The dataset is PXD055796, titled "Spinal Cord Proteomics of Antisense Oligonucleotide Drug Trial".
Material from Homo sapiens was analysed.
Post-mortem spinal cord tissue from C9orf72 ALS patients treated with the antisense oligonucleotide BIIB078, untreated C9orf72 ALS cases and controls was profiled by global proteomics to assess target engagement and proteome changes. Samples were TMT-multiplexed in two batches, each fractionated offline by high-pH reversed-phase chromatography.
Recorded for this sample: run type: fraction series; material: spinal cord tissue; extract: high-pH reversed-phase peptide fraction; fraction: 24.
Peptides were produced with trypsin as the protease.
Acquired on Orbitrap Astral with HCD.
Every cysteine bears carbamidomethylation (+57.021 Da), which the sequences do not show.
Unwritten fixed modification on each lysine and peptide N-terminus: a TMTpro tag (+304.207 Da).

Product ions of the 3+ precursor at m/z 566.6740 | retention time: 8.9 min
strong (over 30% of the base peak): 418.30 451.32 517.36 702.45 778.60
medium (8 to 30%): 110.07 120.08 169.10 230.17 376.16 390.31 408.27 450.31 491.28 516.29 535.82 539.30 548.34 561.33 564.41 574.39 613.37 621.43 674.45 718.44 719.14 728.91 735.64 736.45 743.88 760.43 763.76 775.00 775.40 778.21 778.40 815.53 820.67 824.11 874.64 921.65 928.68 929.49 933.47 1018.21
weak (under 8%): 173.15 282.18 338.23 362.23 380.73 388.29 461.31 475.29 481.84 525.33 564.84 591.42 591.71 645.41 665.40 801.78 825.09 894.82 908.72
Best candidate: IVGQLM(+15.99)DGLK (0.99)
Theoretical neutral mass: 1697.0043 Da
Bonds covered: 9 of 9
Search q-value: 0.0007
Observed mass: 1697.000 Da
Residues whose order the peaks leave open: none
Annotated peaks: a1 = 390.31, b1 = 418.30, y1 = 451.32, b2 = 517.36, y2 = 564.41, b3 = 574.39, y3 = 621.43, a4 = 674.45, b4 = 702.45, y4-H2O = 718.44, y4 = 736.45, b5 = 815.53